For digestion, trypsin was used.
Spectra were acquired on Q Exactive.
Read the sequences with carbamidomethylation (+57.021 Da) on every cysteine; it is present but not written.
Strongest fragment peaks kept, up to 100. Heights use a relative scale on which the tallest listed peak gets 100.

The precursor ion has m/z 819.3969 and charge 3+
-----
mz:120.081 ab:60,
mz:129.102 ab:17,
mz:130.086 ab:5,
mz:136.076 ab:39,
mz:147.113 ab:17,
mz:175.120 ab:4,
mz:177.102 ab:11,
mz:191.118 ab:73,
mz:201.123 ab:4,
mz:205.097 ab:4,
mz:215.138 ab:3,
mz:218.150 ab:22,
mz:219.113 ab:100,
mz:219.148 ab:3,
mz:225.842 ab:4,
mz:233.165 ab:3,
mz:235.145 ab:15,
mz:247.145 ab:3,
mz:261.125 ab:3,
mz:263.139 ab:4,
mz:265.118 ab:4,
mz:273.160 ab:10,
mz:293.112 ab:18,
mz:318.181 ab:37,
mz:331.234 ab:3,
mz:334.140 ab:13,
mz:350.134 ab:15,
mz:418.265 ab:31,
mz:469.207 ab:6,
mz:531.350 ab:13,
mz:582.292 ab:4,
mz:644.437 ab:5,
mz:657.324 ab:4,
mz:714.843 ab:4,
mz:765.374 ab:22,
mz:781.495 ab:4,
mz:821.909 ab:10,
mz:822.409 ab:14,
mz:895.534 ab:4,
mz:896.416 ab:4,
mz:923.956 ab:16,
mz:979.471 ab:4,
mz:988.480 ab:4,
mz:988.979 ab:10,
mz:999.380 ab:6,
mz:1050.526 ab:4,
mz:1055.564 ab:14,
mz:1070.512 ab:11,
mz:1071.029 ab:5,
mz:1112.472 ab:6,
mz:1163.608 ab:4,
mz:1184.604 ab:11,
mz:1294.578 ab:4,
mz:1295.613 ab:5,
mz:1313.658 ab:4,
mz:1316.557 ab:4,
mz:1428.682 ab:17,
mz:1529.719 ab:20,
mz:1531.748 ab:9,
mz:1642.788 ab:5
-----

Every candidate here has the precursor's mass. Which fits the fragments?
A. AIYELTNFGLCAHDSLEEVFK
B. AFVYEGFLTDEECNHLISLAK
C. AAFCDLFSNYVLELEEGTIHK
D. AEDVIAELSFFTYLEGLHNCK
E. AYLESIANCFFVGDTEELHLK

Answer: B, AFVYEGFLTDEECNHLISLAK. b and y ions with a match: 1 for A, 22 for B, 1 for C, 2 for D and 1 for E.

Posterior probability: 99%
Matched peaks:
120.081	immonium F
129.102	y1-H2O
130.086	y1-NH3
136.076	immonium Y
147.113	y1
177.102	internal GF-CO
191.118	a2
201.123	y2-NH3
205.097	internal GF
215.138	internal LT
218.150	y2
219.113	b2
219.148	internal FV-CO
235.145	internal VY-CO
247.145	internal FV
263.139	internal VY
265.118	internal YE-CO
293.112	internal YE
318.181	b3
331.234	y3
334.140	internal EGF
350.134	internal YEG
418.265	y4
531.350	y5
644.437	y6
657.324	y11^2+
714.843	y12^2+
765.374	y13^2+
781.495	y7
821.909	y14^2+
822.409	y14^2+ iso1
895.534	y8
923.956	y16^2+
979.471	y17-H2O^2+
988.480	y17^2+
1055.564	y9
1184.604	y10
1313.658	y11
1428.682	y12
1529.719	y13
1642.788	y14